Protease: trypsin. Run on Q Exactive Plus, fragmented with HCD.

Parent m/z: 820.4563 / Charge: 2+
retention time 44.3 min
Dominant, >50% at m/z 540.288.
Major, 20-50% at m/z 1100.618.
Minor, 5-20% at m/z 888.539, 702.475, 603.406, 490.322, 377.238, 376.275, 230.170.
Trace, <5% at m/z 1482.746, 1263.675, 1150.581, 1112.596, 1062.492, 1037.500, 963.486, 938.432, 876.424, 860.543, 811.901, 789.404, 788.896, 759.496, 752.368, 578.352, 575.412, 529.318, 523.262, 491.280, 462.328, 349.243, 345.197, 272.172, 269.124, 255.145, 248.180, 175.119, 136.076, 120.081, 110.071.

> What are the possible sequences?
[+229.1629]-FLIVGEPDPGNPR
Match probability: 0.99

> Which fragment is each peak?
F immonium: 120.081
y1: 175.119
tag ion: 230.170
y2-NH3: 255.145
PGN internal: 269.124
y2: 272.172
a1: 349.243
b1: 377.238
a2: 462.328
b2: 490.322
y5-NH3: 523.262
y5: 540.288
a3: 575.412
b3: 603.406
b4: 702.475
y7: 752.368
b5: 759.496
a6: 860.543
b6: 888.539
y9: 938.432
y10: 1037.500
b8: 1100.618
y11: 1150.581
y12: 1263.675